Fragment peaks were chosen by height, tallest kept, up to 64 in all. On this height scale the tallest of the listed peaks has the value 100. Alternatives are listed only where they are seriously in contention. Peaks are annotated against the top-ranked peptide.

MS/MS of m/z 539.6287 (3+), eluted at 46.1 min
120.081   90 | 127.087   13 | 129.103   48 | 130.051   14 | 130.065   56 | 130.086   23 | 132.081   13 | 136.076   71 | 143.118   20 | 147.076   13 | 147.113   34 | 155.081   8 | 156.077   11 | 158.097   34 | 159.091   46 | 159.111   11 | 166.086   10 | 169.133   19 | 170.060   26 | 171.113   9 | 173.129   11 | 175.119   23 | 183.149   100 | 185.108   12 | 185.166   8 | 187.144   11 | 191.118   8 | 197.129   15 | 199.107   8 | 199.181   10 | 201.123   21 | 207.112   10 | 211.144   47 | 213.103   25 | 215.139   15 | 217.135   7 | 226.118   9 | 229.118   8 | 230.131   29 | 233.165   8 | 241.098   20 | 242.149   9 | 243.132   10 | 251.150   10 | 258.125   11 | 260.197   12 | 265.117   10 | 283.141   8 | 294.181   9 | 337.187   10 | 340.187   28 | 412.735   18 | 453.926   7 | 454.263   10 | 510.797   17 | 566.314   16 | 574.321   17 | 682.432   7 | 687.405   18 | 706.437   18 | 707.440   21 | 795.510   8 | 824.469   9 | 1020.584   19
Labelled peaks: 147.113 (y1); 260.197 (y2); 574.321 (y5); 687.405 (y6); 824.469 (y7); 412.735 (y7(2+)); 1020.584 (y9); 510.797 (y9(2+)); 453.926 (y12(3+)); 258.125 (b2); 129.103 (y1-18); 130.086 (y1-17); 566.314 (y10-18(2+)); 230.131 (a2); 340.187 (int PLE); 159.091 (imm. W); 454.263 (y12(3+) M+1)
Candidate sequences: {"WAPLEPVHLAENLK": 0.90}
Modifications: none | Formula: C76H117N19O20 | Intensity explained: 28% | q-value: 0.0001 | Protein: Cadherin-16 (Cdh16, O88338) | Position in protein: 240-253 | Precursor neutral mass: 1615.864 Da | Residues whose order the peaks leave open: W1-A2, P3-E5, P6-V7, A10-N12

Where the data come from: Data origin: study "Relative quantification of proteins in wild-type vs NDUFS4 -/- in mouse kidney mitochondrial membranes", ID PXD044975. Organism(s): Mus musculus. Experimental condition: material: kidney mitochondrial membranes; genotype: wild type; health: healthy; time: age 4-5 weeks. Protein cleavage by trypsin. Peptides were fragmented with HCD and the spectra were recorded on Q Exactive HF.